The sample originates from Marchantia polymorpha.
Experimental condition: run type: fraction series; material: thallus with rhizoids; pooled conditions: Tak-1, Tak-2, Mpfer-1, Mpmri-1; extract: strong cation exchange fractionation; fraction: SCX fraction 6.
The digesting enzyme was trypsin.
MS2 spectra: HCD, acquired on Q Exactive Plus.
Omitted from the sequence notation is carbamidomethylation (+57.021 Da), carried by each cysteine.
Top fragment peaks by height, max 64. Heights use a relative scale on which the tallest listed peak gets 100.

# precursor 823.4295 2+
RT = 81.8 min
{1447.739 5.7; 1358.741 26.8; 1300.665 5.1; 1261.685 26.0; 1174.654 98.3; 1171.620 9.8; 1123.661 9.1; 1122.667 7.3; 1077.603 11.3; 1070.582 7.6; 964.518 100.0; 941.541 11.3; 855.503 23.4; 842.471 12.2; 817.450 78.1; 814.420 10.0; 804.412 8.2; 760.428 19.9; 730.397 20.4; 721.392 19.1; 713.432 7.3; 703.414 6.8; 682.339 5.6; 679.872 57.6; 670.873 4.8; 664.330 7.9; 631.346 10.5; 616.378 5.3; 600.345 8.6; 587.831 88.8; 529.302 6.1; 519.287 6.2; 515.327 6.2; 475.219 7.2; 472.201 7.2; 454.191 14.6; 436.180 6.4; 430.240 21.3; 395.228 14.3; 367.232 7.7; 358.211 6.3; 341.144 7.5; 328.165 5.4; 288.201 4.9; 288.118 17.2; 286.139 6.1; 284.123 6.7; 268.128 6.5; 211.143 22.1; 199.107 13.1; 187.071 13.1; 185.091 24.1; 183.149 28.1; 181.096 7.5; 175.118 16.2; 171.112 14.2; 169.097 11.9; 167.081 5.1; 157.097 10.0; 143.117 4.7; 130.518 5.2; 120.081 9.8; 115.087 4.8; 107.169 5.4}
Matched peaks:
| m/z | ion |
|---|---|
| 175.118 | y1+ +R |
| 288.201 | y2+ +L |
| 515.327 | y5+ +GGL |
| 616.378 | y6+ +T |
| 703.414 | y7+ +S |
| 760.428 | y8+ +G |
| 817.450 | y9+ +G |
| 964.518 | y10+ +F |
| 1077.603 | y11+ +I |
| 1174.654 | y12+ +P |
| 587.831 | y12++ |
| 1261.685 | y13+ +S |
| 631.346 | y13++ |
| 1358.741 | y14+ +P |
| 679.872 | y14++ |
| 730.397 | y15++ +T |
| 187.071 | b2+ +AD |
| 288.118 | b3+ +T |
| 472.201 | b5+ +PS |
| 682.339 | b7+ +PI |
| 670.873 | y14-H2O++ |
| 721.392 | y15-H2O++ |
| 454.191 | b5-H2O+ |
| 664.330 | b7-H2O+ |
| 814.420 | precursor-H2O++ |
| 143.117 | internal GL-CO |
| 157.097 | internal PS-CO |
| 167.081 | internal PS-H2O |
| 171.112 | internal GL |
| 181.096 | internal TP-H2O |
| 183.149 | internal PI-CO |
| 185.091 | internal PS |
| 199.107 | internal TP |
| 211.143 | internal PI |
| 268.128 | internal TPS-H2O |
| 286.139 | internal TPS |
| 358.211 | internal PIF |
| 395.228 | internal PSPI |
| 120.081 | imm F |
Ranked matches:
1. ADTPSPIFGGSTGGLLR (99%)
Elemental formula: C72H116N20O24 | Calculated mass: 1644.8471 Da | Precursor error: -1.6 ppm | Intensity explained: 80% | Bonds covered: 13 of 16 | Order not shown by the fragments: A1-D2, G13-L15